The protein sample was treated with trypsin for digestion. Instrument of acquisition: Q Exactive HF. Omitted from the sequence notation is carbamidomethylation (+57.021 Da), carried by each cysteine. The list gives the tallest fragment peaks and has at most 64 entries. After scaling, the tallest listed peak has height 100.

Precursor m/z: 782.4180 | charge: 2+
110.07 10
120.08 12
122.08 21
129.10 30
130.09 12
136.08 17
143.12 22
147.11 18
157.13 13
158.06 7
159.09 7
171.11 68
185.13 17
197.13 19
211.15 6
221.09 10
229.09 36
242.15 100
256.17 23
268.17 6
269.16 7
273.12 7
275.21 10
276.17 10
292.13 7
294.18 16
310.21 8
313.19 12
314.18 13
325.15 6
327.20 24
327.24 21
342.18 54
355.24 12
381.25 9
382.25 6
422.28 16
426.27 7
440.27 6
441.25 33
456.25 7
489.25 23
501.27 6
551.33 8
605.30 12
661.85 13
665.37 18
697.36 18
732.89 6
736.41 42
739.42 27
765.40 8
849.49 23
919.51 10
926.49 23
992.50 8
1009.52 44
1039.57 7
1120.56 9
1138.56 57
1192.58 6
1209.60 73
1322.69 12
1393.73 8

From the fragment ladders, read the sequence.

From precursor m/z 782.4180 and charge 2+, the neutral mass comes to 1562.821 Da.

y ions, from the C-terminus, starting at water plus a proton (19.018):
y1 147.11: +128.09 = K
y2 275.21: +128.10 = K
y3 422.28: +147.07 = F
y4 551.33: +129.05 = E
y5 665.37: +114.04 = N
y6 736.41: +71.04 = A
y7 849.49: +113.08 = L/I
y8 1009.52: +160.03 = C(+57.02)
y9 1138.56: +129.04 = E
y10 1209.60: +71.04 = A
y11 1322.69: +113.09 = L/I
y12 1393.73: +71.04 = A
Gap from the last y ion to MH+: 170.10 = perhaps A + V, or G + L/I (order unknown)

b fragments, read from the N-terminus, starting with one proton (1.007):
b2 171.11: +170.10 = perhaps A + V, or G + L/I (order unknown)
b3 242.15: +71.04 = A
b4 355.24: +113.09 = L/I
b5 426.27: +71.03 = A

Partial sequence: <170.10>ALAECLANEFKK. Any L could be I.

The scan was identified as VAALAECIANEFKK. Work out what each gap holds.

Gap 170.10 -> VA (170.106)
Total: 1562.813 Da calculated, 1562.821 Da from the precursor.

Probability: 99%
Peaks accounted for: 120.08 = imm. F; 129.10 = y1-H2O; 130.09 = y1-NH3; 143.12 = a2; 147.11 = y1; 157.13 = int. AL-CO; 171.11 = b2; 185.13 = int. AL; 242.15 = b3; 256.17 = int. AAL; 275.21 = y2; 276.17 = int. FK; 327.20 = int. AALA; 327.24 = a4; 355.24 = b4; 422.28 = y3; 426.27 = b5; 551.33 = y4; 605.30 = y10++; 661.85 = y11++; 665.37 = y5; 697.36 = y12++; 732.89 = y13++; 736.41 = y6; 849.49 = y7; 992.50 = y8-NH3; 1009.52 = y8; 1120.56 = y9-H2O; 1138.56 = y9; 1192.58 = y10-NH3; 1209.60 = y10; 1322.69 = y11; 1393.73 = y12